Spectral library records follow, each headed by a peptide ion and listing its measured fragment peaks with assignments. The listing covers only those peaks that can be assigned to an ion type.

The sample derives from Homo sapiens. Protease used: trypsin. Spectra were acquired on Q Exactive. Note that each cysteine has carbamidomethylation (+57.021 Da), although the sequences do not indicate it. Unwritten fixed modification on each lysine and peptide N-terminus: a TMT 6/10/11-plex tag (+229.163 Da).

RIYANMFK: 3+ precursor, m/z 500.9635
* 104.053/230 <imm(M)>
* 120.081/338 <imm(F)>
* 136.075/374 <imm(Y)>
* 230.170/999 <whole tag>
* 358.228/78 <b4-H2O++>
* 376.276/811 <y1>
* 386.271/314 <b1>
* 482.329/385 <b2-NH3>
* 523.344/614 <y2>
* 634.423/205 <a3>
* 645.392/355 <b3-NH3>
* 654.384/178 <y3>
* 705.460/213 <a4>
* 716.429/209 <b4-NH3>
* 733.454/81 <b4>
* 819.503/247 <a5>
* 830.473/242 <b5-NH3>
* 847.499/622 <b5>
* 950.544/382 <a6>
* 978.538/106 <b6>
ID confidence: confident, 99%

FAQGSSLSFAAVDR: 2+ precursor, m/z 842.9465
* 120.081/209 <imm(F)>
* 175.119/561 <y1>
* 230.170/999 <whole tag>
* 235.107/45 <int(SF)>
* 273.120/120 <y2-NH3>
* 290.148/71 <y2>
* 306.145/76 <int(SFA)>
* 349.244/225 <a1>
* 377.239/284 <b1>
* 420.281/82 <a2>
* 448.276/185 <b2>
* 460.252/77 <y4>
* 531.288/56 <y5>
* 548.340/44 <a3>
* 576.335/133 <b3>
* 633.355/67 <b4>
* 692.390/45 <a5>
* 720.388/100 <b5>
* 765.386/47 <y7>
* 779.427/58 <a6>
* 789.410/88 <b6-H2O>
* 807.419/170 <b6>
* 920.506/76 <b7>
* 965.506/45 <y9>
* 989.526/143 <b8-H2O>
* 1007.538/112 <b8>
* 1052.536/47 <y10>
* 1109.560/126 <y11>
* 1237.622/60 <y12>
* 1308.655/111 <y13>
ID confidence: confident, 99%